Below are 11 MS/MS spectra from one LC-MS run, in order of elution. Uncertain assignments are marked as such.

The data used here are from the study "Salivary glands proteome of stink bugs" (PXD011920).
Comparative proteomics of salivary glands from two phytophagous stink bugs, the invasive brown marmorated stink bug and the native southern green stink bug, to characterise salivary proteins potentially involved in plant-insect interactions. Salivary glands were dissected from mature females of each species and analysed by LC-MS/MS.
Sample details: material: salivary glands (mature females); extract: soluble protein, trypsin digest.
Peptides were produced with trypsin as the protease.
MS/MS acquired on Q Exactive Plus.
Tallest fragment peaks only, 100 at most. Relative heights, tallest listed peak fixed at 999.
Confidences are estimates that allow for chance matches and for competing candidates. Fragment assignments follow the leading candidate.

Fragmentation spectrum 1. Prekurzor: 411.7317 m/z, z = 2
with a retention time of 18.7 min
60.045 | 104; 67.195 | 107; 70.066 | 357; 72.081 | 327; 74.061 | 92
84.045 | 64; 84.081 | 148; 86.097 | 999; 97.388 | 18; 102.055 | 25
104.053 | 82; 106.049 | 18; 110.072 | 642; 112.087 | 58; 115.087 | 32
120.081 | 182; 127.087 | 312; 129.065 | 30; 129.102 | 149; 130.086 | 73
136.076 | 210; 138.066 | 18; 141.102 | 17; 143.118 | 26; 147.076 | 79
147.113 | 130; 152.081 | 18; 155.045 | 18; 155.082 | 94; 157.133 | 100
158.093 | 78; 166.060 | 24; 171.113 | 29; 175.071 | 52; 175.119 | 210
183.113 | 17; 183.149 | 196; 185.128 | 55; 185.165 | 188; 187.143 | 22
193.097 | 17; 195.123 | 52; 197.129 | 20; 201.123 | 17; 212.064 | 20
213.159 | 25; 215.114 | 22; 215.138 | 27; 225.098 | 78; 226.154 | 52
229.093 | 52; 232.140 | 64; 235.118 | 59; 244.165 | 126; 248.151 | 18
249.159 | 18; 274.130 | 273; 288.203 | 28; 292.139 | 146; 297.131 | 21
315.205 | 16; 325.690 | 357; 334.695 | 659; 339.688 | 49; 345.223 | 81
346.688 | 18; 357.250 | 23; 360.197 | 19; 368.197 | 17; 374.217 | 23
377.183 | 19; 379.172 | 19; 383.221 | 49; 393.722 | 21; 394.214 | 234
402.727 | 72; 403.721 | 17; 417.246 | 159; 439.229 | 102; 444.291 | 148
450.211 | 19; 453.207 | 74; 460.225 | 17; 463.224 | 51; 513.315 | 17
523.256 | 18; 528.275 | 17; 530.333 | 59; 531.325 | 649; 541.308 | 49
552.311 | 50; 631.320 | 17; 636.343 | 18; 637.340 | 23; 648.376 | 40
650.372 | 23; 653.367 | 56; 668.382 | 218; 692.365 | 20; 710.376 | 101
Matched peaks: no ion series assigned
Sequence: not identified

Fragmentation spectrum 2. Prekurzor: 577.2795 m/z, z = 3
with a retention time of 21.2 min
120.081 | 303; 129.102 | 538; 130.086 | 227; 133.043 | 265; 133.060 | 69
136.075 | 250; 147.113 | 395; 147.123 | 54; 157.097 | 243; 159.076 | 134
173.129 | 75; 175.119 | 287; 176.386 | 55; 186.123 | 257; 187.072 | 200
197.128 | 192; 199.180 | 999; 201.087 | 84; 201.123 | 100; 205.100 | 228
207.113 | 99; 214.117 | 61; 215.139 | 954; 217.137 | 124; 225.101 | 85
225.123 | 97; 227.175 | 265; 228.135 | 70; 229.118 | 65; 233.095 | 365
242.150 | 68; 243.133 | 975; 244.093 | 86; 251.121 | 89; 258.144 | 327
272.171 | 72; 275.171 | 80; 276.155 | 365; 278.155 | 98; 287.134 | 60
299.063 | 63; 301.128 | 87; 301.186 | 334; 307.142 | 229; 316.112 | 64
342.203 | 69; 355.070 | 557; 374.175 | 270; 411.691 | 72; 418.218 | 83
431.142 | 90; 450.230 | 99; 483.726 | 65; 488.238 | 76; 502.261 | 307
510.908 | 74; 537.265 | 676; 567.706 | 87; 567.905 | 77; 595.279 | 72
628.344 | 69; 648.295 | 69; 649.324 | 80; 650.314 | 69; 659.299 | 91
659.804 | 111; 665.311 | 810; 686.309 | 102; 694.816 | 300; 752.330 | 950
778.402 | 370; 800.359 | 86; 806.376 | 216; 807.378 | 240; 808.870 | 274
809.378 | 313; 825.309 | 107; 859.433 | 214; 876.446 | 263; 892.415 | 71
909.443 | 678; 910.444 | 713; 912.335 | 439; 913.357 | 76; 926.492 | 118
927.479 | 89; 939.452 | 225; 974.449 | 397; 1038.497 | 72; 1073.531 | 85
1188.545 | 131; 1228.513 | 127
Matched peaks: [(147.113, "y1"), (276.155, "y2"), (488.238, "y4"), (859.433, "y7"), (974.449, "y8"), (1073.531, "y9"), (537.265, "y9++"), (1188.545, "y10"), (659.299, "y11++"), (694.816, "y12++"), (752.330, "y13++"), (808.870, "y14++"), (227.175, "b2"), (342.203, "b3"), (129.102, "y1-H2O"), (130.086, "y1-NH3"), (258.144, "y2-H2O"), (686.309, "y12-NH3++"), (800.359, "y14-NH3++"), (199.180, "a2"), (316.112, "int(DAE)"), (431.142, "int(DAED)"), (659.804, "y11++ isotope"), (809.378, "y14++ isotope")]
Sequence: LLDAEDVDTNRPDEK
Certainty: 0.99

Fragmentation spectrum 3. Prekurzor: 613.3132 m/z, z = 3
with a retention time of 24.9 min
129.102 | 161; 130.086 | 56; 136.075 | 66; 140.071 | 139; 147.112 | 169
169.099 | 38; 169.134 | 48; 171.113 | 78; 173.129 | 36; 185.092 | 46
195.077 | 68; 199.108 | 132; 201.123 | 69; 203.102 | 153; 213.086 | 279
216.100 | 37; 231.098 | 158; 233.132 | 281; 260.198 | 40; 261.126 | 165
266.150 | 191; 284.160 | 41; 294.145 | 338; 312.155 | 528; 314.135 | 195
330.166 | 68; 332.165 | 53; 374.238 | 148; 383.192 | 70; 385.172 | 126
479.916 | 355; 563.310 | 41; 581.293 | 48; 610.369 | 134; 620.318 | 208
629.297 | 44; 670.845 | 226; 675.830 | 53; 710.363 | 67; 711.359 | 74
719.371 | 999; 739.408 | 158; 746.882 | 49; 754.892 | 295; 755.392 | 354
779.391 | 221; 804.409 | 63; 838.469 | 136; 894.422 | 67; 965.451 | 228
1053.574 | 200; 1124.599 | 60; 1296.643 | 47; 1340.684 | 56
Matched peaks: no ion series assigned
Sequence: none found

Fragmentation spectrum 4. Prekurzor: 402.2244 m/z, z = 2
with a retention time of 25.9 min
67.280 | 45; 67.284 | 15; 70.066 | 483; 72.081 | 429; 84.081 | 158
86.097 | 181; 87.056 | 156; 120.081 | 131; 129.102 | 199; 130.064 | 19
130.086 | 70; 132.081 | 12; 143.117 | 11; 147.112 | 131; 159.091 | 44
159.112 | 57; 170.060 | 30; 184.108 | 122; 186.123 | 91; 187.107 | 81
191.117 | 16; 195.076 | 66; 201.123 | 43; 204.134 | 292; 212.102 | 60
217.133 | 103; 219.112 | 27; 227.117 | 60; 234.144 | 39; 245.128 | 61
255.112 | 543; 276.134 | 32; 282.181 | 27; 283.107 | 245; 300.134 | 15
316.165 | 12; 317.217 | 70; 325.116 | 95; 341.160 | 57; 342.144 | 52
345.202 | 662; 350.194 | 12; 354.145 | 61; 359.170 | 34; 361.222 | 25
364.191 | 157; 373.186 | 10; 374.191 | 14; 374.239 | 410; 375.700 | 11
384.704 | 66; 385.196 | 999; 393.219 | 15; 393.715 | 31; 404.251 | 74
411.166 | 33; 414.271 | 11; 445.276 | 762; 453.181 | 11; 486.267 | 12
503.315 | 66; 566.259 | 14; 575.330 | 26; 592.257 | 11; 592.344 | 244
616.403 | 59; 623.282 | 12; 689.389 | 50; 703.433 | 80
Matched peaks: [(147.112, "y1"), (204.134, "y2"), (445.276, "y4"), (592.344, "y5"), (689.389, "y6"), (345.202, "y6++"), (212.102, "b2"), (359.170, "b3"), (129.102, "y1-H2O"), (130.086, "y1-NH3"), (186.123, "y2-H2O"), (187.107, "y2-NH3"), (195.076, "b2-NH3"), (341.160, "b3-H2O"), (342.144, "b3-NH3"), (87.056, "a1"), (184.108, "a2"), (393.219, "parent-H2O++"), (217.133, "int(PF-CO)"), (245.128, "int(PF)"), (486.267, "int(PFLQ)"), (70.066, "Imm-P"), (84.081, "Imm-K-NH3"), (86.097, "Imm-L/I"), (120.081, "Imm-F")]
Sequence: NPFLQGK
Certainty: 0.65

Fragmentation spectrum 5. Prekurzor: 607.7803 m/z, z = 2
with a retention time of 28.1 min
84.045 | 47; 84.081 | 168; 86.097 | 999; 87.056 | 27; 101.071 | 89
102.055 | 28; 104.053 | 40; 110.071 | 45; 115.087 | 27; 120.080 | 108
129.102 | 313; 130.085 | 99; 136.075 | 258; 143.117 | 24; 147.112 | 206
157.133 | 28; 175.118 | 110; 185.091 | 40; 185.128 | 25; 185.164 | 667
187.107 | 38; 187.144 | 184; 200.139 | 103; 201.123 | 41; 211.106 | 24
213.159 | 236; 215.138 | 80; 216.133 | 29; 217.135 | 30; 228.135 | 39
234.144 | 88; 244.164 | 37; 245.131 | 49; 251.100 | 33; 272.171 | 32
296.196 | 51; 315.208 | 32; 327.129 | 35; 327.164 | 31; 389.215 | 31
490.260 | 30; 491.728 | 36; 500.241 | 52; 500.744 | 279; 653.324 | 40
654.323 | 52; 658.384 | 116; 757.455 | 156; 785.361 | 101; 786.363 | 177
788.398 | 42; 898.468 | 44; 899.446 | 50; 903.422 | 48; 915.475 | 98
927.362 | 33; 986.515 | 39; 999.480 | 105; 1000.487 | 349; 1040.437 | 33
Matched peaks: no ion series assigned
Sequence: unidentified

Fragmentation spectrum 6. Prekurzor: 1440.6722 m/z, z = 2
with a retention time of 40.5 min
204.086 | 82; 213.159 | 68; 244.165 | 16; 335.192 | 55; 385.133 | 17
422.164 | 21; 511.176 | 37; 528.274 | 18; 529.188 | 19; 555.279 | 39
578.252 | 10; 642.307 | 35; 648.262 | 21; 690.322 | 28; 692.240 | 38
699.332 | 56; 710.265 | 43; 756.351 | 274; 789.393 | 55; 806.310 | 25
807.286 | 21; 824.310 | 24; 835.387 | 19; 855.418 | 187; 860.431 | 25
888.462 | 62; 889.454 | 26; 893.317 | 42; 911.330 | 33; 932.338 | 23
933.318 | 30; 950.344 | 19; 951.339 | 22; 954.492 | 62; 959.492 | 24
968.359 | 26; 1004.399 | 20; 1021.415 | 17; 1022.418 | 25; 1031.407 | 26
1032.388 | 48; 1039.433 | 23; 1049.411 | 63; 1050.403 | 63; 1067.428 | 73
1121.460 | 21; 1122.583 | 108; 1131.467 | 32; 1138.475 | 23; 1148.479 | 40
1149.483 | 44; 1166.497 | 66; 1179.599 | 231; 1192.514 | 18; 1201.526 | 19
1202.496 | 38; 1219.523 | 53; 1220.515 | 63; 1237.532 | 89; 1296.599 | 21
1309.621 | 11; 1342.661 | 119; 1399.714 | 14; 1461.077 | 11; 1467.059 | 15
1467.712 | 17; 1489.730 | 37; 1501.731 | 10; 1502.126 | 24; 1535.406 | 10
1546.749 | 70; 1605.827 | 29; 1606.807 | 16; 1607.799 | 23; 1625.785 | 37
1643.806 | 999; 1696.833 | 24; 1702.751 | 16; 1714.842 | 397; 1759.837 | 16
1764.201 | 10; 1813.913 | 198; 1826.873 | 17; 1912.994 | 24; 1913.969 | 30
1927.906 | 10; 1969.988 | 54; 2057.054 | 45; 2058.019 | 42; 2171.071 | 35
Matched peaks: no ion series assigned
Sequence: no confident match

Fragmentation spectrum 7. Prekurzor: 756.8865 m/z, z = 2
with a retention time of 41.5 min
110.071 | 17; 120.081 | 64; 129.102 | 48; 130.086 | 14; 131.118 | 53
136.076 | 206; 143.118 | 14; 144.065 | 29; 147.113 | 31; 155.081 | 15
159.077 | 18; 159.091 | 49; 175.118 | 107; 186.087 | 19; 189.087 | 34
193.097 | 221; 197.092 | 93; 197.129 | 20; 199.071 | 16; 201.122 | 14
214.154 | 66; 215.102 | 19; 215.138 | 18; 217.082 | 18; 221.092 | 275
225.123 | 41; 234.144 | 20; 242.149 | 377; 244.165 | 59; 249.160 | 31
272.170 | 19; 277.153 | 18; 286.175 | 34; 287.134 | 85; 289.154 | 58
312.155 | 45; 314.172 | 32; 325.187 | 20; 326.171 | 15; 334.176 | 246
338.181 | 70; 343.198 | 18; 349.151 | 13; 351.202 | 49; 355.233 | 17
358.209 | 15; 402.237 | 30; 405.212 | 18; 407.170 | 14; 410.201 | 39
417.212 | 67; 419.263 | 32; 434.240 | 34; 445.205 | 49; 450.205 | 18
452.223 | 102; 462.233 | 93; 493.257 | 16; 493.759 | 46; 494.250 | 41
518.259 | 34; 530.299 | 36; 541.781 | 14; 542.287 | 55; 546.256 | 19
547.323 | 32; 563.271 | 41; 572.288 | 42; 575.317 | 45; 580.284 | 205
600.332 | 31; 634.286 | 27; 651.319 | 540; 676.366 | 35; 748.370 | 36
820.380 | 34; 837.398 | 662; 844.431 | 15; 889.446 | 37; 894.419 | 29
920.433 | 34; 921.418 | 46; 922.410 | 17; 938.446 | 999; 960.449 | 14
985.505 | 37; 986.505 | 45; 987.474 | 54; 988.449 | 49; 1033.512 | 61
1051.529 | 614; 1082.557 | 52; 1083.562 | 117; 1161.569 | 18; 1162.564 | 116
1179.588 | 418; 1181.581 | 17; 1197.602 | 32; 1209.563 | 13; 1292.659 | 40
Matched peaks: no ion series assigned
Sequence: unknown

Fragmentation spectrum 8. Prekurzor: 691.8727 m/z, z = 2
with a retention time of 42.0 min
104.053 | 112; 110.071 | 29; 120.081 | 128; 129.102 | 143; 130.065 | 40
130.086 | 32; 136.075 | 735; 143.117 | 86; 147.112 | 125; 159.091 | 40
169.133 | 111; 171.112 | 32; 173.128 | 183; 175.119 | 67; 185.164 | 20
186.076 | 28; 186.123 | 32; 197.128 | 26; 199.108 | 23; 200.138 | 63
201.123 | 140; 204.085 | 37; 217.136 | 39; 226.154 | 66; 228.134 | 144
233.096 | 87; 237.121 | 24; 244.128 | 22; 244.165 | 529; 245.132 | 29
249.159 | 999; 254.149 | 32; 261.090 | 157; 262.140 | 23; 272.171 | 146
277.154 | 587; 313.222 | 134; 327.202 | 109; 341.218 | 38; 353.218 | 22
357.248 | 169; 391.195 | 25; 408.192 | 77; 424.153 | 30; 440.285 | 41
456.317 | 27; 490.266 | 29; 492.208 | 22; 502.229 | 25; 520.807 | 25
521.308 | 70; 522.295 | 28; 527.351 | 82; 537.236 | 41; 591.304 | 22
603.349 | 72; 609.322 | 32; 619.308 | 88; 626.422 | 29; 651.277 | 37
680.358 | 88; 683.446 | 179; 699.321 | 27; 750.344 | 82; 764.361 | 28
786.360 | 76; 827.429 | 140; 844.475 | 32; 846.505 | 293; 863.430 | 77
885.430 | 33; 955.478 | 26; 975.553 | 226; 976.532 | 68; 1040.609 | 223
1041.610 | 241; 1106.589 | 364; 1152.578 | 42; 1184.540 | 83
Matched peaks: [(147.112, "y1"), (244.165, "y2"), (357.248, "y3"), (456.317, "y4"), (527.351, "y5"), (626.422, "y6"), (683.446, "y7"), (846.505, "y8"), (975.553, "y9"), (1106.589, "y10"), (277.154, "b2"), (408.192, "b3"), (537.236, "b4"), (129.102, "y1-H2O"), (130.086, "y1-NH3"), (226.154, "y2-H2O"), (249.159, "a2"), (143.117, "int(VA-CO)"), (171.112, "int(VA)"), (217.136, "int(LM-CO)"), (228.134, "int(GVA)"), (233.096, "int(ME-CO)"), (245.132, "int(LM)"), (261.090, "int(ME)"), (327.202, "int(GVAV)"), (391.195, "int(YGVA)"), (424.153, "int(MEY)"), (104.053, "Imm-M"), (136.075, "Imm-Y")]
Sequence: YLMEYGVAVIPK
Certainty: 0.99

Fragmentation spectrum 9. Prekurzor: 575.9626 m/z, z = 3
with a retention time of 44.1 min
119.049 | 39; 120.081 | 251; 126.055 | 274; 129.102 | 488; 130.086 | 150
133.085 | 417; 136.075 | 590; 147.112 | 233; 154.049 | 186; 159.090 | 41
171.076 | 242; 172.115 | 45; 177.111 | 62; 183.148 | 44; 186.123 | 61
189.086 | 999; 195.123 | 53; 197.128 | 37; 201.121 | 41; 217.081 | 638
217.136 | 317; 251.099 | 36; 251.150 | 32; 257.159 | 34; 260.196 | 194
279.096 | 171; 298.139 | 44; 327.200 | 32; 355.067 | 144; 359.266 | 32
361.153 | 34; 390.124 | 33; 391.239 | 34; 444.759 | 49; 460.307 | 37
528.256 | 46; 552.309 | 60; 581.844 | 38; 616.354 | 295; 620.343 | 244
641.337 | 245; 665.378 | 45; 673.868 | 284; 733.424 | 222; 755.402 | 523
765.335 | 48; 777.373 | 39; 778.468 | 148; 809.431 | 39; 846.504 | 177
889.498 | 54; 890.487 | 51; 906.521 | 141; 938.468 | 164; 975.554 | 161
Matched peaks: [(147.112, "y1"), (260.196, "y2"), (359.266, "y3"), (460.307, "y4"), (620.343, "y5"), (733.424, "y6"), (846.504, "y7"), (975.554, "y8"), (616.354, "y11++"), (673.868, "y12++"), (755.402, "y13++"), (217.081, "b2"), (129.102, "y1-H2O"), (130.086, "y1-NH3"), (189.086, "a2"), (186.123, "int(GK)"), (201.121, "int(TV)"), (251.099, "int(YD-CO)"), (257.159, "int(AGK)"), (279.096, "int(YD)"), (361.153, "int(C(+57.02)TV)"), (136.075, "Imm-Y")]
Sequence: SEYDAGKELLC(+57.02)TVLK
Certainty: 0.99

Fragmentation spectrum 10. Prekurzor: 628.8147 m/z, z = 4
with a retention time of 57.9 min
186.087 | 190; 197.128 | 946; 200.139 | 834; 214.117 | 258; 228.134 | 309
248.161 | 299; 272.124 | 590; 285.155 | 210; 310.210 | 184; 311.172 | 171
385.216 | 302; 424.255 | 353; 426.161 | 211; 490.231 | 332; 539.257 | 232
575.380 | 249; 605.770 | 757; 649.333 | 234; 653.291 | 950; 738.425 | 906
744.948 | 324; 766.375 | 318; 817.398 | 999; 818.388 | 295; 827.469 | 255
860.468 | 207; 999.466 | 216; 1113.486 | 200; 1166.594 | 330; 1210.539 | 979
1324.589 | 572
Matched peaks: no ion series assigned
Sequence: unassigned

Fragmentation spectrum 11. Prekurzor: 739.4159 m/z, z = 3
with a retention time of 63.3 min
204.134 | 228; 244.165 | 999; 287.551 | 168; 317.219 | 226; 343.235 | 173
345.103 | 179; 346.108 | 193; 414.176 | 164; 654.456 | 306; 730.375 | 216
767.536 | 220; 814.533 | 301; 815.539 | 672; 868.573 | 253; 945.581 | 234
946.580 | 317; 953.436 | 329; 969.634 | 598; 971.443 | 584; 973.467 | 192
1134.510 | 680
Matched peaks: [(244.165, "y2"), (343.235, "y3"), (654.456, "y6"), (767.536, "y7"), (868.573, "y8"), (969.634, "y9"), (414.176, "b3"), (971.443, "b8"), (1134.510, "b9"), (953.436, "b8-H2O")]
Sequence: EHFILDSEYLTTLLVVVPK
Certainty: 0.90